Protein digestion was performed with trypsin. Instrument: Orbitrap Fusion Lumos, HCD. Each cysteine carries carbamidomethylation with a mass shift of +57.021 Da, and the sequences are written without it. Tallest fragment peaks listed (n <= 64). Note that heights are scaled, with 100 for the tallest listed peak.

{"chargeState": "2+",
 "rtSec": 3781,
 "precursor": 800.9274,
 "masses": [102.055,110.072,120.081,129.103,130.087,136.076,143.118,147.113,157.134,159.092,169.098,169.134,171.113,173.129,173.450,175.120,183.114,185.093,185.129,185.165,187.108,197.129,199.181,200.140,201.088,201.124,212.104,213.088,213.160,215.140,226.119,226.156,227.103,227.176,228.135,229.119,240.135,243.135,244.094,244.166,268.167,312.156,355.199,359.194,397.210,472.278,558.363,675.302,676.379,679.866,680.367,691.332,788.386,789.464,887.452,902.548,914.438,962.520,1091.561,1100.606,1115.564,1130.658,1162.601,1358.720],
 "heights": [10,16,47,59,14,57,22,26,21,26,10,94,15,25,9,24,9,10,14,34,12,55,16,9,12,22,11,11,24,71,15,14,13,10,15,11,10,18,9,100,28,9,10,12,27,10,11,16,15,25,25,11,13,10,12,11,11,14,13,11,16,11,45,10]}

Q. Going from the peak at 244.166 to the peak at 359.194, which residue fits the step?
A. The residue matching the gap of 115.028 is aspartate (D), residue mass 115.027.

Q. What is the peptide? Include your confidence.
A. EIPVAEYDIVIDPK, probability 99%

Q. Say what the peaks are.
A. 102.06 a1, 129.10 y1-18, 130.09 y1-17, 136.08 Imm-Y, 147.11 y1, 215.14 a2, 226.16 y2-18, 243.14 b2, 244.17 y2, 268.17 int. PVA, 359.19 y3, 397.21 int. PVAE, 472.28 y4, 675.30 int. PVAEYD, 679.87 y12(2+), 680.37 y12(2+) M+1, 962.52 y8, 1091.56 y9, 1162.60 y10, 1358.72 y12

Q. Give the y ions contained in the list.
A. y1, y2, y3, y4, y8, y9, y10 and y12.

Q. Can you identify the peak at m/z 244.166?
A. The signal at m/z 244.166 is annotated y2: the last 2 residues (PK), charge 1+.

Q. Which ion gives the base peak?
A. That's y2 at m/z 244.166, in other words the last 2 residues (PK), charge 1+.